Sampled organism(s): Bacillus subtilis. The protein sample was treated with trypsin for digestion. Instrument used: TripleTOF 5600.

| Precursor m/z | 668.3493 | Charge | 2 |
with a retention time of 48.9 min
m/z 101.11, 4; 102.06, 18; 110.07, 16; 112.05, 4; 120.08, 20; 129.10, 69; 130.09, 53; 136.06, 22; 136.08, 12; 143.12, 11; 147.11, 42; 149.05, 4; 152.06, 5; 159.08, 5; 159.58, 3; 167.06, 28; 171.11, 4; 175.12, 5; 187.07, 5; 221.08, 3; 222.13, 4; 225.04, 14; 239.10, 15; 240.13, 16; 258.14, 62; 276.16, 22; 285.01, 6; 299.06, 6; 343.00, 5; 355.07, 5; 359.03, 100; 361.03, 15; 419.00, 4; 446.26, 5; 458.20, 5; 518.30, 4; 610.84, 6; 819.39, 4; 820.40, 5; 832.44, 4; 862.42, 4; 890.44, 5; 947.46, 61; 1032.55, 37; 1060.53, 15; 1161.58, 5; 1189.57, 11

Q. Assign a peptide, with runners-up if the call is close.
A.
1. DADRLTFAGIEK [99%]

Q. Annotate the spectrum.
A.
immonium K	101.11
immonium E	102.06
immonium F	120.08
y1-H2O	129.10
y1-NH3	130.09
internal GI-CO	143.12
y1	147.11
a2	159.08
internal GI	171.11
b2	187.07
y2-H2O	258.14
y2	276.16
y4	446.26
b4	458.20
y11^2	610.84
b7	819.39
b8	890.44
b9	947.46
a10	1032.55
b10	1060.53
b11	1189.57

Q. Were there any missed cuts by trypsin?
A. 1 missed, following R4.